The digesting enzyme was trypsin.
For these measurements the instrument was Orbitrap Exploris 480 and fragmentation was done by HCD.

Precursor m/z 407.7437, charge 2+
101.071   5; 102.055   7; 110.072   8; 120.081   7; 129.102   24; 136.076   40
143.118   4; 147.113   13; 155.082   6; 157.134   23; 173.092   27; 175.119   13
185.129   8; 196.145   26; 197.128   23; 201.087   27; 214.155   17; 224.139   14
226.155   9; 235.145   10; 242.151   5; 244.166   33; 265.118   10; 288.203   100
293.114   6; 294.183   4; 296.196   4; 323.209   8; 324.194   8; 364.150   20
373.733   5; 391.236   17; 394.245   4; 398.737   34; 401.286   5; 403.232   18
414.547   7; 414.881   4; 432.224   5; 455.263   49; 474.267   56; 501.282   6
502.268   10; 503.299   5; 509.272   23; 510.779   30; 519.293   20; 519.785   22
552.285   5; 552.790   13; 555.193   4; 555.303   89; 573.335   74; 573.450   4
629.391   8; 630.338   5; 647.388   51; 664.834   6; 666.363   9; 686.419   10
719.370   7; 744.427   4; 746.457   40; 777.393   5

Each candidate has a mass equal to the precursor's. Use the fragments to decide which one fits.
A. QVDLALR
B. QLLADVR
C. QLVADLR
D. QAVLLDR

C fits best. Matching b and y ions: 4 for A, 4 for B, 7 for C and 3 for D.

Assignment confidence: confident
Annotation: 288.203 = y(2); 573.335 = y(5); 474.267 = y(4); 398.737 = precursor-H2O++; 509.272 = b(5)-H2O; 403.232 = y(3); 214.155 = a(2); 224.139 = b(2)-H2O; 175.119 = y(1); 686.419 = y(6); 324.194 = b(3)-NH3; 323.209 = b(3)-H2O; 242.151 = b(2); 101.071 = a(1); 394.245 = b(4)-H2O
Likely interfering peptide: IAEYVKQFPK/3 at m/z 408.23, with 147.113 = y(1); 185.129 = b(2); 244.166 = y(2); 391.236 = y(3); 519.293 = y(4); 647.388 = y(5); 746.457 = y(6)